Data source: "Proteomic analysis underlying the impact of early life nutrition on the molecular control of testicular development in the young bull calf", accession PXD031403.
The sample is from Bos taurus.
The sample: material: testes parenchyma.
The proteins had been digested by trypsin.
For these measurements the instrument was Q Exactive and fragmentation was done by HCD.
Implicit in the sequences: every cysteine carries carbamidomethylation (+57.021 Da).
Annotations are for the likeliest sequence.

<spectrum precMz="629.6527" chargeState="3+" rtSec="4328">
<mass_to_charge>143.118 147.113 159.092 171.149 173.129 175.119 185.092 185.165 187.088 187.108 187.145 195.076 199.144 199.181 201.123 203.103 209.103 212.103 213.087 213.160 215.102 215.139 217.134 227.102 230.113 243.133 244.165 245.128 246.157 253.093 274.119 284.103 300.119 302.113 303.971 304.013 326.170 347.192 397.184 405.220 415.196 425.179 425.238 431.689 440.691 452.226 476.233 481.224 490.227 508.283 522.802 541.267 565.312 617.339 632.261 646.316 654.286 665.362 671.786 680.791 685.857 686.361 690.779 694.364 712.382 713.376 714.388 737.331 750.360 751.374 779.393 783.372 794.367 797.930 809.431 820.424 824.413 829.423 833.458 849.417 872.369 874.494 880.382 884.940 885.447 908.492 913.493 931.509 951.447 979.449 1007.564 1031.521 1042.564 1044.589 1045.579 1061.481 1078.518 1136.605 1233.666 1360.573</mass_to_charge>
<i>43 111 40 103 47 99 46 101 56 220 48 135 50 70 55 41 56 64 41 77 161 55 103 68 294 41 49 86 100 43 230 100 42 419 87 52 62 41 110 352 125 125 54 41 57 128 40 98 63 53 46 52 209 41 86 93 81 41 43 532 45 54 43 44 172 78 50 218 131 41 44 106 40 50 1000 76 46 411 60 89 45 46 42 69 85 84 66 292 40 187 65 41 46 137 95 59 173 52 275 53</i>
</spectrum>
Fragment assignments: y(6) 809.431 | y(14)++ 829.423 | y(6)++ 405.220 | b(2) 230.113 | y(10) 1233.666 | y(4) 565.312 | b(9) 979.449 | b(10) 1078.518 | y(5) 712.382 | y(3) 452.226 | int(TADH) 425.179 | y(1) 175.119 | b(9)-H2O++ 481.224 | y(15)-NH3++ isotope 885.447 | y(7) 908.492 | b(6) 654.286 | y(14)-H2O++ 820.424 | y(15)-NH3++ 884.940 | y(8) 1007.564 | b(2)-H2O 212.103 | b(9)++ 490.227 | int(PEV) 326.170 | b(10)-NH3 1061.481 | b(8)++ 440.691 | int(PEVV) 425.238 | y(11)++ isotope 686.361 | y(9) 1136.605 | y(11)++ 685.857 | b(8) 880.382 | y(10)++ 617.339 | b(8)-H2O++ 431.689 | b(2)-NH3 213.087
Top candidate: TQTADHPEVVPFLYNR
Certainty: 0.99
Modified residues: none | Formula: C85H127N23O26 | Mass error: +2.1 ppm | Backbone bonds with an ion: 11 of 15 | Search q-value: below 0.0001 | Source protein: Death domain-associated protein 6 (DAXX, Q1RMS3) | Neutral mass: 1885.936 Da | Order not fixed by the main ion series: T1-Q2, T3-D5, Y14-N15
Apparently also in the isolation window: DWILPSDYDHAEAEAR (3+), giving y(2) 246.157 | b(2) 302.113 | b(3) 415.196 | y(6) 646.316 | y(7) 783.372 | y(12) 1360.573